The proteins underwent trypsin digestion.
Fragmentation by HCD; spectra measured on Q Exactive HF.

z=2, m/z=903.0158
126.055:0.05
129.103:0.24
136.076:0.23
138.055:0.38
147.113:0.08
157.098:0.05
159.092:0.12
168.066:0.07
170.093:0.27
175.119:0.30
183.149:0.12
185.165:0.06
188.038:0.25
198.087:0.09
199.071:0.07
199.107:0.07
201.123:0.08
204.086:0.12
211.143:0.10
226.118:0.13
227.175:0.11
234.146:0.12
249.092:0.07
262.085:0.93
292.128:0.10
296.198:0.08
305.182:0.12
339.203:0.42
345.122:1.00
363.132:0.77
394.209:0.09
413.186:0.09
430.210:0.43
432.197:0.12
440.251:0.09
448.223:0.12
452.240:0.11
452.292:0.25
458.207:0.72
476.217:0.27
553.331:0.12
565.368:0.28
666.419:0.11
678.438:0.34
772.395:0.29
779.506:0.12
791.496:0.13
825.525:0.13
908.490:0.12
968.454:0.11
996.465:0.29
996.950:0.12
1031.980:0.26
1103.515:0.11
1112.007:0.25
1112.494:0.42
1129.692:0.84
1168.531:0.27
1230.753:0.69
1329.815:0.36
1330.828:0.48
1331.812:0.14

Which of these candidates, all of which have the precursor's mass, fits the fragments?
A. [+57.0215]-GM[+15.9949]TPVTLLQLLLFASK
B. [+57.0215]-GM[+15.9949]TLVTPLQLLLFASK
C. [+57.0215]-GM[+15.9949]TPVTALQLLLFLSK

Option B.

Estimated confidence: probable, 90%
Ions assigned: 147.113 is y1 | 234.146 is y2 | 305.182 is y3 | 791.496 is y7 | 1129.692 is y10 | 1230.753 is y11 | 1329.815 is y12 | 262.085 is b2 | 363.132 is b3 | 476.217 is b4 | 129.103 is y1-H2O | 198.087 is b2-CH4SO | 345.122 is b3-H2O | 458.207 is b4-H2O | 448.223 is a4 | 183.149 is internal-PL-CO | 199.107 is internal-TP | 201.123 is internal-VT | 211.143 is internal-PL | 227.175 is internal-LL | 249.092 is internal-M[+15.9949]T | 339.203 is internal-PLQ | 440.251 is internal-TPLQ | 565.368 is internal-PLQLL | 1330.828 is y12+i